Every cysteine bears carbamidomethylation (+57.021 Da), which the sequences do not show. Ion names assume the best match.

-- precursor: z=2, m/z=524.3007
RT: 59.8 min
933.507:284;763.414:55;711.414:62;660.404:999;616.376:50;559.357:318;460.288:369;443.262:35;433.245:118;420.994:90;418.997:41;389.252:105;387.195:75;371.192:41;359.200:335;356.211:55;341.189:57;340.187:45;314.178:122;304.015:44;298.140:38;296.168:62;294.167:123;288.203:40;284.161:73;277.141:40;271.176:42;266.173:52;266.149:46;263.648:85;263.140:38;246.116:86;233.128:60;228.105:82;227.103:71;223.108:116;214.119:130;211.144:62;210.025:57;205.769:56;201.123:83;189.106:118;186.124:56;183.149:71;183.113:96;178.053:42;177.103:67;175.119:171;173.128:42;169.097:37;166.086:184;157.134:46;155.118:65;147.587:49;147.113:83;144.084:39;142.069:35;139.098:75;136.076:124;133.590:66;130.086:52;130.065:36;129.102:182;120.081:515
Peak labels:
  175.119 y1+
  389.252 y3+
  186.124 b2+
  763.414 y6+
  271.176 y2-NH3+
  288.203 y2+
  169.097 b2-NH3+
Suggested sequence: KGVSWTTIR
Confidence in the match: very likely, 90%
Precursor mass error: -0.4 ppm | Intensity explained: 7% | Bonds covered: 5 of 8 | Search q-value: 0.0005 | Protein match: Dynein axonemal heavy chain 5 (DNAH5, Q8TE73) | Position in protein: 4235-4243 | Neutral mass: 1046.587 Da

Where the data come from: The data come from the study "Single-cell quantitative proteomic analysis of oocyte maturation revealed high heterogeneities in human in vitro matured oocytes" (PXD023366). Sample from Homo sapiens. Single-cell label-free proteomics compared human oocytes at the germinal vesicle (immature) stage with metaphase II oocytes matured in vitro or in vivo, to describe protein changes during maturation and heterogeneity of in vitro matured oocytes. Several oocytes were often taken from the same donor. Sample details: material: oocyte (single cell); time: germinal vesicle stage; treatment: none (immature). Digestion protease: trypsin. The peptide ions were fragmented by HCD; the mass spectrometer was Q Exactive HF.